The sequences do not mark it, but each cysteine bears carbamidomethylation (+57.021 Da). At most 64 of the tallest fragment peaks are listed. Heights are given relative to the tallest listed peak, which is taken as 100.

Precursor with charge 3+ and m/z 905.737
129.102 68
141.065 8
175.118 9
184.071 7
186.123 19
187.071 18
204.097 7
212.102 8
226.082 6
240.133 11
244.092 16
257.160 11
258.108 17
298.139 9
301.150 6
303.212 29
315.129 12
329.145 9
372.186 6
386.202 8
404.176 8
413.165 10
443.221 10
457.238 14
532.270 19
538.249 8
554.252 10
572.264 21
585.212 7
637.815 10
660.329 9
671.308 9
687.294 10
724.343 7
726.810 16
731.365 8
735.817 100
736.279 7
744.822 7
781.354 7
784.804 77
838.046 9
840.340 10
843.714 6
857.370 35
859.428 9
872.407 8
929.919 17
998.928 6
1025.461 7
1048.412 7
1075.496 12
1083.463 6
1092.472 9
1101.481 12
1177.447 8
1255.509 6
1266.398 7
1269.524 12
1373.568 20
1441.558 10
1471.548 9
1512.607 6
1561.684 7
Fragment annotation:
- b2, 187.071
- y3, 204.097
- internal-DAG, 244.092
- internal-AGK, 257.160
- b3, 258.108
- internal-PAE, 298.139
- b4, 315.129
- internal-AEGA, 329.145
- internal-DAGK, 372.186
- internal-AGKE, 386.202
- y5, 404.176
- internal-PAEN(+0.98), 413.165
- b5, 443.221
- internal-QKAE, 457.238
- y6, 532.270
- y11++, 538.249
- b6-H2O, 554.252
- b6, 572.264
- internal-PAEN(+0.98)GD, 585.212
- y13++, 637.815
- y7, 660.329
- y8, 731.365
- y16++, 781.354
- b9-NH3, 840.340
- y26+++, 843.714
- b9, 857.370
- y9, 859.428
- y19++, 929.919
- b11, 1025.461
- y11, 1075.496
- b22-H2O++, 1083.463
- b22++, 1092.472
- b13, 1269.524
- b16, 1512.607
Best candidate: ADAGKEGNNPAEN(+0.98)GDAKTDQAQKAEGAG
Certainty: secure
Modified residues: deamidation on N13
Monoisotopic mass: 2714.2016 Da
Matched intensity: 43%
Backbone bonds with an ion: 18 of 27
Neutral mass: 2714.189 Da
Order taken from the database: A1-D2, G7-N9, P10-A11, G14-D15, T18-D19, A24-E25, G26-G28

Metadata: The sample was obtained from Homo sapiens. Conditions of this sample: clinical group: histologically normal; time: fetal; material: testis; extract: basic reversed-phase peptide fractionation; method: basic reversed-phase fractionation, LTQ Orbitrap Elite; fraction: 17. Peptides were fragmented with HCD.